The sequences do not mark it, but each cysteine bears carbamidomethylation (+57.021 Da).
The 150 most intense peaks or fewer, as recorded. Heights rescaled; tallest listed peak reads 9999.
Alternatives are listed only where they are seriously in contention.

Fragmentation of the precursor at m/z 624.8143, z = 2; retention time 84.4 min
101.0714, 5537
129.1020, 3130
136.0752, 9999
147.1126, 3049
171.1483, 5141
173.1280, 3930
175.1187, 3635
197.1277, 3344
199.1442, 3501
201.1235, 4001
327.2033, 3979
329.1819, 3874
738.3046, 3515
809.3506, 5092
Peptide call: VVQLATEMSDR (0.99)
PTMs: none; Elemental formula: C51H89N15O19S; Calculated mass: 1247.6180 Da; Mass error: -3.2 ppm; Bond coverage: 5 of 10; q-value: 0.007
Peak labels: 175.1187 [y1]; 738.3046 [y6]; 809.3506 [y7]; 199.1442 [b2]; 327.2033 [b3]; 171.1483 [a2]; 101.0714 [imm Q]

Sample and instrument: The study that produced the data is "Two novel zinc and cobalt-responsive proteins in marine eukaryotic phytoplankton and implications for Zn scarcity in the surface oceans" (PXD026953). The study asks how marine diatoms respond at the proteome level to scarce zinc and cobalt, and identifies two Zn/Co responsive proteins (ZCRP-A and ZCRP-B). In this dataset, Thalassiosira pseudonana cultures grown with added zinc (no cobalt) or with a range of added cobalt (no zinc) were analysed by label-free global proteomics. Sample conditions: organism: Thalassiosira pseudonana; strain: CCMP1335; material: whole cells; treatment: zinc added (no cobalt); time: log phase; medium: EDTA-buffered trace metal seawater medium. Cleavage enzyme: trypsin. For these measurements the instrument was Q Exactive.